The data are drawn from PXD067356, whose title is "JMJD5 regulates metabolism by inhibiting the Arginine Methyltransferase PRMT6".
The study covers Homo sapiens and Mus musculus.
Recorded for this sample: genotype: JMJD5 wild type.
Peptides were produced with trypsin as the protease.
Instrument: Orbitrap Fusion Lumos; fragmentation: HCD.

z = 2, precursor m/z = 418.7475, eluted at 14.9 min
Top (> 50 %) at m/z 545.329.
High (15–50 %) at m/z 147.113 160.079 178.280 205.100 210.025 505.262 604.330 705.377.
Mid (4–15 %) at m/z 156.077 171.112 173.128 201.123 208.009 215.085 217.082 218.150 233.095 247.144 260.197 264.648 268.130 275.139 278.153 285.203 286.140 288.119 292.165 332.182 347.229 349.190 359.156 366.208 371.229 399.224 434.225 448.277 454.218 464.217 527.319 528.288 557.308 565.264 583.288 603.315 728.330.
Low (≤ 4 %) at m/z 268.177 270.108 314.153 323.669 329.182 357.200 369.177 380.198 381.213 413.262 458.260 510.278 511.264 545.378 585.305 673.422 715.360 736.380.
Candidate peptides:
1. YKPTSLK [0.99]
Molecular formula: C39H65N9O11; Calculated monoisotopic mass: 835.4804 Da; Intensity explained: 29%; Bond coverage: 6 of 6; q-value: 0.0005; From protein: Replication factor C subunit 1 (RFC1, P35251); Residues: 590-596; Precursor neutral mass: 835.480 Da
Fragment annotation: {"y5": 545.329, "y1": 147.113, "y3": 347.229, "b2": 292.165, "int PTS-H2O": 268.130, "y5-H2O": 527.319, "int PTS": 286.140, "b2-NH3": 275.139, "y4": 448.277, "int PTSL": 399.224, "y2": 260.197, "y6": 673.422}
Further peaks fit a co-eluting peptide: RKQDYTDAMK/3 at m/z 419.21, with y2 278.153, b2 285.203, y3 349.190, b3 413.262, y4 464.217, b4 528.288, y5 565.264, y6 728.330